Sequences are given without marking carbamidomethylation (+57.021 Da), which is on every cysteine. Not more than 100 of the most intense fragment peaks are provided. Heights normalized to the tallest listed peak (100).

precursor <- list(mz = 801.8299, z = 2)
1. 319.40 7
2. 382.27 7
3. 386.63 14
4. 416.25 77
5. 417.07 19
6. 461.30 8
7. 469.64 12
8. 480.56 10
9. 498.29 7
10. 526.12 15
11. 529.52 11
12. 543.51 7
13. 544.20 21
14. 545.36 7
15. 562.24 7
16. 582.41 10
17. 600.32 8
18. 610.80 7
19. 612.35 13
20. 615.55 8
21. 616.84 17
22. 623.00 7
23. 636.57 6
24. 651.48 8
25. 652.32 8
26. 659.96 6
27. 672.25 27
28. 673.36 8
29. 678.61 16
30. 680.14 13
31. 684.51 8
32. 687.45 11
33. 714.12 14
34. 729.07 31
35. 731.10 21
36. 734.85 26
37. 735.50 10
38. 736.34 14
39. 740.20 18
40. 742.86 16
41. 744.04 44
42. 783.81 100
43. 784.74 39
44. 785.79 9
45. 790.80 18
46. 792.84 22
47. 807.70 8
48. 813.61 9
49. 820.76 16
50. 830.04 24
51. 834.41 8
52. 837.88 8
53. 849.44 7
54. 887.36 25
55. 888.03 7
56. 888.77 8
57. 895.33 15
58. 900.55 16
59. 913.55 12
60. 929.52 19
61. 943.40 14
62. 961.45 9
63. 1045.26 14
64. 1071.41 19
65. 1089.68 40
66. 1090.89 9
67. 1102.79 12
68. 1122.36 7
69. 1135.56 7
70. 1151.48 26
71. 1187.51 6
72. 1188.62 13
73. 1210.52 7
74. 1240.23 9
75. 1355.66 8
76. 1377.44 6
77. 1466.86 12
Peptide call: EGS(ph)FGTGGASGAQPSGR
P(correct): 0.90
Could also be: EGSFGT(ph)GGASGAQPSGR 0.05
Too few site-determining ions to place the modification firmly.
Modified residues: phosphorylation on S3
Formula: C61H96N21O28P
Calculated monoisotopic mass: 1601.6471 Da
Error: -1.2 ppm
Share of listed intensity explained: 20%
Bond coverage: 4 of 16
Order not shown by the fragments: E1-G7, G8-S10, G11-A12, P14-R17
Annotated peaks, assuming the first: 416.25 -> y4, 672.25 -> y7, 887.36 -> y10, 792.84 -> precursor-H2O^2, 544.20 -> y5, 417.07 -> y4 iso1, 526.12 -> y5-H2O, 961.45 -> b12-H3PO4, 673.36 -> y7 iso1, 545.36 -> y5 iso1, 1187.51 -> b13, 659.96 -> y15-H3PO4^2

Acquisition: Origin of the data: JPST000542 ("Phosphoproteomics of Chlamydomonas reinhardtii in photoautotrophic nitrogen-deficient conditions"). Recorded for this sample: organism: Chlamydomonas reinhardtii; material: cells; medium: photoautotrophic, nitrogen-deficient, air with 5% CO2. The protease used was trypsin. Mass spectrometer used: LTQ Orbitrap. Fragment masses are of low resolution, good to about 0.5 m/z.